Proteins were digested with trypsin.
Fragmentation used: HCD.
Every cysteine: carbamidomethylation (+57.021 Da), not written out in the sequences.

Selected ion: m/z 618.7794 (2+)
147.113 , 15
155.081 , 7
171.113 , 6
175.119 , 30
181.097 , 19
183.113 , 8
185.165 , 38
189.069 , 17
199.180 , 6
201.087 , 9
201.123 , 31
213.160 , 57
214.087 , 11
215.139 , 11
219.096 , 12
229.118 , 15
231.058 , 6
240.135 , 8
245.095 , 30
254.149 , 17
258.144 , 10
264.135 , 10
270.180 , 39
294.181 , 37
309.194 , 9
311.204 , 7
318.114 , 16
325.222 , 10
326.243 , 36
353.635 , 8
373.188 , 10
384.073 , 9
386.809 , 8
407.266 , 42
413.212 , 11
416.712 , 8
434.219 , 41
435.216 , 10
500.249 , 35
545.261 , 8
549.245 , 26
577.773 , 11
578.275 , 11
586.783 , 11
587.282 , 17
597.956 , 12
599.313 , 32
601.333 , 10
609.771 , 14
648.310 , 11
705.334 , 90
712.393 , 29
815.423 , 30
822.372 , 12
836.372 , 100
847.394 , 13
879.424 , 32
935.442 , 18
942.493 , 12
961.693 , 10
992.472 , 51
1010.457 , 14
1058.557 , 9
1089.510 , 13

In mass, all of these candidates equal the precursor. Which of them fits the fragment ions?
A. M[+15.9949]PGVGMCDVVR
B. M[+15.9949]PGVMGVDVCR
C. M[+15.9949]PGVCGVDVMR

Pick B, M[+15.9949]PGVMGVDVCR.

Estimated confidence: 99%
Assignments:
* 175.119 = y1
* 434.219 = y3
* 549.245 = y4
* 648.310 = y5
* 705.334 = y6
* 836.372 = y7
* 935.442 = y8
* 992.472 = y9
* 1089.510 = y10
* 545.261 = y10 2+
* 245.095 = b2
* 181.097 = b2-CH4SO
* 586.783 = precursor-CH4SO 2+
* 609.771 = precursor-H2O 2+
* 254.149 = internal PGV